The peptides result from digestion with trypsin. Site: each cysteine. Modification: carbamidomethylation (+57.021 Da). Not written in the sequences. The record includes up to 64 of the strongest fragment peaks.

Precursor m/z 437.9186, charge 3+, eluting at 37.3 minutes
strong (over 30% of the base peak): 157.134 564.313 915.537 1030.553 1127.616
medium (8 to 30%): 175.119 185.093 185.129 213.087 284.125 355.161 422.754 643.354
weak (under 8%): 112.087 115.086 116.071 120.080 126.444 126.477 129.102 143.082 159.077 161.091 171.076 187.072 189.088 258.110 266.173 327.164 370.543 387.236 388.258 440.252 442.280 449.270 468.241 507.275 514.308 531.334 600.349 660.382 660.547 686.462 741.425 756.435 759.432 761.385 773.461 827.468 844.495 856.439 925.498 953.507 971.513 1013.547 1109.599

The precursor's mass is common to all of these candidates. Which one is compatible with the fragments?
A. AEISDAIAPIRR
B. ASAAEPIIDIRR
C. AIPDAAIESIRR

C, sequence AIPDAAIESIRR. Matched b and y ions: 1 for A, 2 for B and 14 for C.

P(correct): 99%
Marked peaks:
112.087 → immonium R-NH3
115.086 → internal-AA-CO
143.082 → internal-AA
157.134 → a2
159.077 → internal-DA-CO
175.119 → y1
185.093 → internal-PD-CO
185.129 → b2
187.072 → internal-DA
213.087 → internal-PD
258.110 → internal-DAA
266.173 → y4++
284.125 → internal-PDA
355.161 → internal-PDAA
387.236 → y6++
422.754 → y7++
440.252 → a5
449.270 → y8-H2O++
468.241 → b5
507.275 → y9-NH3++
514.308 → y4-NH3
531.334 → y4
564.313 → y10++
643.354 → y5-NH3
660.382 → y5
756.435 → y6-NH3
773.461 → y6
827.468 → y7-NH3
844.495 → y7
915.537 → y8
1013.547 → y9-NH3
1030.553 → y9
1109.599 → y10-H2O
1127.616 → y10